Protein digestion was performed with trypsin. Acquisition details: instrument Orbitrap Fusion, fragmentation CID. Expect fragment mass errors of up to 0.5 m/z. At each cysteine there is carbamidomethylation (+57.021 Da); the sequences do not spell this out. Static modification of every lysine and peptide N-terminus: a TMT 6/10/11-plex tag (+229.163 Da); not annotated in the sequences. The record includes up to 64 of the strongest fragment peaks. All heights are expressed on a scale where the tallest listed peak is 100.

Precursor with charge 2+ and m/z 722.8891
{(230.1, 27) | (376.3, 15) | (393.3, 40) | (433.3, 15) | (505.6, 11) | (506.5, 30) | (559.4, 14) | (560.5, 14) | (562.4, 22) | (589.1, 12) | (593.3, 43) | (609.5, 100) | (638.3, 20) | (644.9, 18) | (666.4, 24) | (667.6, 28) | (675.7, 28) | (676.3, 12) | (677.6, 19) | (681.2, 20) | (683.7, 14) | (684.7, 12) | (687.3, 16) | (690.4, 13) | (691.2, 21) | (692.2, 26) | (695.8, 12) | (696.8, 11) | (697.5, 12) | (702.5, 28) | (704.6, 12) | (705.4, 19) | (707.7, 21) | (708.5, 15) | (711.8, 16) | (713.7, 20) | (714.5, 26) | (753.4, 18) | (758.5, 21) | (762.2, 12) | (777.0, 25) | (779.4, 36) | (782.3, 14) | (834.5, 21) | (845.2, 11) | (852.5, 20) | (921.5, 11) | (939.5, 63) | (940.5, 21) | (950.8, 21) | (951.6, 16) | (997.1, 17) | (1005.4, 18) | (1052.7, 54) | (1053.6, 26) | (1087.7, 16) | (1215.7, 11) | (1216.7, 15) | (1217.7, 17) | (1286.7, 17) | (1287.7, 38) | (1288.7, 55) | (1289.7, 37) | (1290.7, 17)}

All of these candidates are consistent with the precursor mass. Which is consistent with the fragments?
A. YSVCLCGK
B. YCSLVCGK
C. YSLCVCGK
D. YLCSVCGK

(D)

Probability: 0.99
Labelled peaks: 376.3 y(1), 393.3 b(1), 433.3 y(2), 506.5 b(2), 593.3 y(3), 666.4 b(3), 753.4 b(4), 779.4 y(5), 834.5 b(5)-H2O, 852.5 b(5), 939.5 y(6), 940.5 y(6)+i, 1052.7 y(7), 1053.6 y(7)+i